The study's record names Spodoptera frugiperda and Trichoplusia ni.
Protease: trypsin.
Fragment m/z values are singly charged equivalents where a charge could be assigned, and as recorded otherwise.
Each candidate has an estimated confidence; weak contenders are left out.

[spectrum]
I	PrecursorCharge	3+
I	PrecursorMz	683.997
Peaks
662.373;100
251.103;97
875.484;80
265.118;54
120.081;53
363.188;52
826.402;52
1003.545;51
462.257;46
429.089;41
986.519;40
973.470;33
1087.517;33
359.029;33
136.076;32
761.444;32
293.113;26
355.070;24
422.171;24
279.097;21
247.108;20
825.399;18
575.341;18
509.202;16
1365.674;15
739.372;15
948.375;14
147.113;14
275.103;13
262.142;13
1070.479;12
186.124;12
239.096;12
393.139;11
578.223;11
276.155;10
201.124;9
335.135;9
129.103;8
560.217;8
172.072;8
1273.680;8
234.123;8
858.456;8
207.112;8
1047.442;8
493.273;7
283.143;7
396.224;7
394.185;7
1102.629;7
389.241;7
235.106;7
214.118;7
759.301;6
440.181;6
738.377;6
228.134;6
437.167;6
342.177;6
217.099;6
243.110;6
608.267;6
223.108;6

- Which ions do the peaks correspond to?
  y_1 = 147.11 | y_2 = 262.14 | y_3 = 363.19 | y_4 = 462.26 | y_5 = 575.34 | y_6 = 662.37 | y_7 = 761.44 | y_8 = 875.48 | y_9 = 1003.55 | y_12 = 1273.68 | b_2 = 293.11 | b_3 = 440.18 | b_8 = 948.38 | b_9 = 1047.44 | y_1-18 = 129.10 | y_8-17 = 858.46 | y_9-17 = 986.52 | y_9-18(2+) = 493.27 | b_2-18 = 275.10 | b_3-18 = 422.17 | b_4-18 = 509.20 | b_6-18 = 759.30 | a_2 = 265.12 | internal-GN = 172.07 | internal-NV-28 = 186.12 | internal-SI = 201.12 | internal-FS-28 = 207.11 | internal-NV = 214.12 | internal-FS-18 = 217.10 | internal-SY-28 = 223.11 | internal-VQ = 228.13 | internal-FS = 235.11 | internal-QN = 243.11 | internal-SY = 251.10 | internal-YGN = 335.14 | internal-NVQ = 342.18 | imm. F = 120.08 | imm. Y = 136.08

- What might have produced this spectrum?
  EYFSSYGNVQNVSIVTDK (secure, 99%)

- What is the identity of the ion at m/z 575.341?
  m/z 575.341 is identified as y_5, representing the last 5 residues (IVTDK), charge 1+.

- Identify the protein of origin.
  Heterogeneous nuclear ribonucleoprotein A1, A2/B1 homolog (LOC118269926, A0A2H1VBA5, Spodoptera frugiperda), residues 128 to 145; the same sequence is also encoded elsewhere (other genes: 1).

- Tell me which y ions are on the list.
  y1, y2, y3, y4, y5, y6, y7, y8, y9 and y12.

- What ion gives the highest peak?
  That's y_6 at m/z 662.373, in other words the last 6 residues (SIVTDK), charge 1+.